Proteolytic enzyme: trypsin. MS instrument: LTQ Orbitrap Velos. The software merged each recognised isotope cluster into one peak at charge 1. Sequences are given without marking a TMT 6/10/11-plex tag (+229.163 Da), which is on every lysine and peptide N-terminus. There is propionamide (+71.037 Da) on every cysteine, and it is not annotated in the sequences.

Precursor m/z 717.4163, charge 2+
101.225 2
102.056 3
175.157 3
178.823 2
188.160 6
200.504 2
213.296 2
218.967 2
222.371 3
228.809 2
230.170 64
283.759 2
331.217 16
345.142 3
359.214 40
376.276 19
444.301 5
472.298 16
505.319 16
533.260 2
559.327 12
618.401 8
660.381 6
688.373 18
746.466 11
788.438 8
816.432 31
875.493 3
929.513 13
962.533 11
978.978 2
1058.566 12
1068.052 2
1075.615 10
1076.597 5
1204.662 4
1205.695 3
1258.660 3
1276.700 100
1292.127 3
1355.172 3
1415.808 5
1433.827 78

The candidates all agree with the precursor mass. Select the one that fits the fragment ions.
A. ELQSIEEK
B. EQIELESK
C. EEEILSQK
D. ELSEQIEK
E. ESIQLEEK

ELSEQIEK, option D.

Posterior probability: 99%
Explained peaks: 376.276 (y1), 505.319 (y2), 618.401 (y3), 746.466 (y4), 875.493 (y5), 962.533 (y6), 1075.615 (y7), 359.214 (b1), 472.298 (b2), 559.327 (b3), 688.373 (b4), 816.432 (b5), 929.513 (b6), 1058.566 (b7), 331.217 (a1), 444.301 (a2), 660.381 (a4), 788.438 (a5), 1433.827 (precursor), 345.142 (int. SEQ), 102.056 (imm E), 230.170 (intact tag)